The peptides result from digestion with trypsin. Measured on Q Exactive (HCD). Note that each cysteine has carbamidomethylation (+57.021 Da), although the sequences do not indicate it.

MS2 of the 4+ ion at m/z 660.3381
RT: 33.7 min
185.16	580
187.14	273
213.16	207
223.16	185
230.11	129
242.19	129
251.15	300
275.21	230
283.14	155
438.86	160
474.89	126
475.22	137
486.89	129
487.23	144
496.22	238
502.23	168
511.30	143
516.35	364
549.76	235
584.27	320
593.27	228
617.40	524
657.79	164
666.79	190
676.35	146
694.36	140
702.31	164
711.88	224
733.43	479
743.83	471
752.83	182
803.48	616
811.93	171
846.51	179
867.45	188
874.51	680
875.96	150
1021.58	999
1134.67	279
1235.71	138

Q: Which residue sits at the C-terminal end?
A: K = lysine.

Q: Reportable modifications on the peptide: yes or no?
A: Yes. Reportable: deamidation on N10 and oxidation on M12.

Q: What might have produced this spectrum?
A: HLKGEETSTN[Deamidated]SM[Oxidation]ATIFAWTGALKK - 0.90

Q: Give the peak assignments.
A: 275.21 y2 | 516.35 y5 | 617.40 y6 | 803.48 y7 | 874.51 y8 | 1021.58 y9 | 511.30 y9²⁺ | 1134.67 y10 | 1235.71 y11 | 251.15 b2 | 694.36 b6 | 549.76 b10²⁺ | 593.27 b11²⁺ | 666.79 b12²⁺ | 702.31 b13²⁺ | 752.83 b14²⁺ | 502.23 b14³⁺ | 584.27 b11-H2O²⁺ | 657.79 b12-H2O²⁺ | 743.83 b14-H2O²⁺ | 223.16 a2 | 230.11 int TGA | 242.19 int LK